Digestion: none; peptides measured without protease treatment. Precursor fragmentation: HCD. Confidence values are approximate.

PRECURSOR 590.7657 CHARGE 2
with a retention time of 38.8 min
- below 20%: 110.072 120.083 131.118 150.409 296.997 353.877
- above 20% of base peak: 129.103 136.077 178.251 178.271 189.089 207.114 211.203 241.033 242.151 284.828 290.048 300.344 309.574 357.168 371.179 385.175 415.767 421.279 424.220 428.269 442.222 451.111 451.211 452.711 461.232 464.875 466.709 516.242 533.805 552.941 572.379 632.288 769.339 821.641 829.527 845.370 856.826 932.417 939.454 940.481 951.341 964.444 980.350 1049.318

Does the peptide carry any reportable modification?
Nope.

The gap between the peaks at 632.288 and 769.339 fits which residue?
The gap amounts to 137.051; the matching residue is histidine (H) at residue mass 137.059.

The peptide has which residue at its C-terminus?
That is methionine (M).

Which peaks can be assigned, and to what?
m/z 964.444: y7
m/z 632.288: b5
m/z 769.339: b6
m/z 385.175: b6^2
m/z 932.417: b7
m/z 466.709: b7^2
m/z 516.242: b8^2
m/z 189.089: a2
m/z 110.072: Imm-H
m/z 136.077: Imm-Y

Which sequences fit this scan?
SEMQRHYVM (confidence 95%)

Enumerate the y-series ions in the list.
y7.

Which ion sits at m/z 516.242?
m/z 516.242 is assigned as b8^2, that is, the first 8 residues (SEMQRHYV), charge 2+.